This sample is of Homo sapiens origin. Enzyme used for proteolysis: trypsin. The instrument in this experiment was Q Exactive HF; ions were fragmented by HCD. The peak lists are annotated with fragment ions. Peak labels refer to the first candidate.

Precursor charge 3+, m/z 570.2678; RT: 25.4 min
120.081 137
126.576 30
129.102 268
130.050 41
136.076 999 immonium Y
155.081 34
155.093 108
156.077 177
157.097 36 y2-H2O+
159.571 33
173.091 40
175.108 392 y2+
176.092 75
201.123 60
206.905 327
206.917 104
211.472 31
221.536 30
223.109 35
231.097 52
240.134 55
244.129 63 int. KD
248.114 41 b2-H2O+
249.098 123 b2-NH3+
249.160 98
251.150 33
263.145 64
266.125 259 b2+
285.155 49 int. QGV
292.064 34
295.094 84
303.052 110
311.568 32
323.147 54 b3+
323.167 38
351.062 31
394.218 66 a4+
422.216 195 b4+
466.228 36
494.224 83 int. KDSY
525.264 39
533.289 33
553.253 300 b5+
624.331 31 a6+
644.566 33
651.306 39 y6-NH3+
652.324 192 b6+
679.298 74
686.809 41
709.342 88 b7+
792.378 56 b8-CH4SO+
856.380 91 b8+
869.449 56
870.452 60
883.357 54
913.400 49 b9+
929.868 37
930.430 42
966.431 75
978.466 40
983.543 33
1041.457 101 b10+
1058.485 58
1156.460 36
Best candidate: HQGVMVGM(ox)GQKDSYVG (prob. 99%)
Mods: oxidation on M8
Molecular formula: C71H113N21O24S2
Theoretical neutral mass: 1707.7709 Da
Explained intensity: 53%
Observed mass: 1707.782 Da
Peptide ends: one end was not made by the enzyme
Order taken from the database: H1-Q2, K11-Y14, V15-G16